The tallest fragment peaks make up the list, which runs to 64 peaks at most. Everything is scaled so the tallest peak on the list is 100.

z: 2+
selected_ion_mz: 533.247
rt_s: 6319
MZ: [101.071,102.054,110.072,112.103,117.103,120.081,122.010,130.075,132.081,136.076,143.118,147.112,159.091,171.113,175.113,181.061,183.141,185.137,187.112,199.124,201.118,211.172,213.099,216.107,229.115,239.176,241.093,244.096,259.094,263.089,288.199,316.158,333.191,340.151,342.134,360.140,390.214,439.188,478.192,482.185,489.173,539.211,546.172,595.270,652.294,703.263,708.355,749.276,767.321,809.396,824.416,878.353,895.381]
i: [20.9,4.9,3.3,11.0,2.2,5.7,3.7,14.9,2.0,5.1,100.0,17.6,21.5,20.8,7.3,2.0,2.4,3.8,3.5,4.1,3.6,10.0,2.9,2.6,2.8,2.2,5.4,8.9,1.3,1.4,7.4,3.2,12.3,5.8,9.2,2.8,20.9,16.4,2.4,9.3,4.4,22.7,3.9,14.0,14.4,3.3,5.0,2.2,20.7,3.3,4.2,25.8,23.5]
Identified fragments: 147.112: y1+, 333.191: y2+, 390.214: y3+, 539.211: y4+, 652.294: y5+, 767.321: y6+, 895.381: y7+, 171.113: b2+, 878.353: y7-NH3+, 439.188: y7-H2O++, 143.118: a2+, 263.089: int LC[Methylthio], 101.071: imm. Q, 159.091: imm. W
Peptide: AVQDLC[Methylthio]GWK
Estimated confidence: very high
Also possible: none
Modifications: methylthio (MMTS) blocking on C6; Monoisotopic mass: 1064.4783 Da; Intensity explained: 63%; Cleavages seen: 7 of 8; Source protein: Regulator of chromosome condensation 2 (RCC2, A0A8V0ZE79); Residues whose order the peaks leave open: A1-V2

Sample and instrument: The specimen is from Gallus gallus. Recorded for this sample: strain: specific-pathogen-free White Leghorn; material: spleen; time: 4 days post-infection. Proteolytic enzyme: trypsin. Instrument: Q Exactive.